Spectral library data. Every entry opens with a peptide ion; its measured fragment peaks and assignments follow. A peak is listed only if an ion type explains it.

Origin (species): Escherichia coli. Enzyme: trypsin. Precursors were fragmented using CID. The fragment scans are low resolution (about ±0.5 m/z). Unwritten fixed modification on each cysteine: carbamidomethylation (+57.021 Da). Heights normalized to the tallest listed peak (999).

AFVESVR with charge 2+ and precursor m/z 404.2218
120.03,55 "imm F"
175.11,83 "y1"
191.09,250 "a2"
219.07,308 "b2"
274.09,38 "y2"
295.14,999 "y5++"
318.12,144 "b3"
361.13,104 "y3"
395.04,496 "precursor-H2O++"
447.06,72 "b4"
490.17,308 "y4"
491.17,58 "y4 M+1"
589.23,891 "y5"
590.19,191 "y5 M+1"
633.22,28 "b6"
Match confidence: 0.99

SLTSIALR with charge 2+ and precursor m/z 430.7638
173.07,69 "a2"
175.07,20 "y1"
201.13,89 "b2"
288.17,40 "y2"
302.15,33 "b3"
359.14,83 "y3"
360.12,28 "y3 M+1"
371.07,24 "b4-H2O"
421.67,999 "precursor-H2O++"
502.14,47 "b5"
559.23,76 "y5"
660.32,349 "y6"
661.31,77 "y6 M+1"
Match confidence: 0.99